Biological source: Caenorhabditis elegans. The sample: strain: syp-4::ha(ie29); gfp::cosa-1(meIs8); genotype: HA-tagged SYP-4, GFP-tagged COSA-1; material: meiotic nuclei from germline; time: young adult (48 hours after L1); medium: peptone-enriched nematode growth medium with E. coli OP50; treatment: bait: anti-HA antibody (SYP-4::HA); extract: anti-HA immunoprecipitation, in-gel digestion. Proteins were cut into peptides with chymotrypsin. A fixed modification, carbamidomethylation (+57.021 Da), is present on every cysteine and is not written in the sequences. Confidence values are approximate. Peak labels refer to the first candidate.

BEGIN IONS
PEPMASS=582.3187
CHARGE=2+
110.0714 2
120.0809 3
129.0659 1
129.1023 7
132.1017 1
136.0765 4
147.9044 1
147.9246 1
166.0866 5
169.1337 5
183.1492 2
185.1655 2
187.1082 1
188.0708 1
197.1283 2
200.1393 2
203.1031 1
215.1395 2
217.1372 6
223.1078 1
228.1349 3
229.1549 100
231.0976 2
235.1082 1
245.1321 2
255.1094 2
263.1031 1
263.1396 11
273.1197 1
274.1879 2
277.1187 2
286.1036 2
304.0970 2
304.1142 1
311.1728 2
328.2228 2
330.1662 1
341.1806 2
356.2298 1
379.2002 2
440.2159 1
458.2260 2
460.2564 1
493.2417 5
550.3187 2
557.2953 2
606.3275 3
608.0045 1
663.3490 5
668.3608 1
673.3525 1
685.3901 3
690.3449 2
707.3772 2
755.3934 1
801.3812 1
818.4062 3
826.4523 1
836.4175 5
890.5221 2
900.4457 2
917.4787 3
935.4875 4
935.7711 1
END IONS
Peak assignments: 132.10 = y1 | 229.15 = y2 | 328.22 = y3 | 379.20 = b3 | 493.24 = b4 | 606.33 = b5 | 707.38 = b6 | 836.42 = b7 | 935.49 = b8 | 690.34 = b6-NH3 | 818.41 = b7-H2O | 917.48 = b8-H2O | 223.11 = a2 | 169.13 = internal VP-CO | 197.13 = internal VP | 200.14 = internal NI-CO | 203.10 = internal TE-CO | 215.14 = internal IT | 228.13 = internal NI | 231.10 = internal TE | 330.17 = internal TEV | 356.23 = internal KNI | 458.23 = internal NITE | 136.08 = Imm-Y
Sequence: YSKNITEVPL
Estimated probability: 99%
Other possibilities: none in contention
Chemical formula: C53H86N12O17
Monoisotopic mass: 1162.6234 Da
Explained intensity: 63%
Bond coverage: 7 of 9
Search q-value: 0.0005
Organism: Caenorhabditis elegans
Precursor neutral mass: 1162.623 Da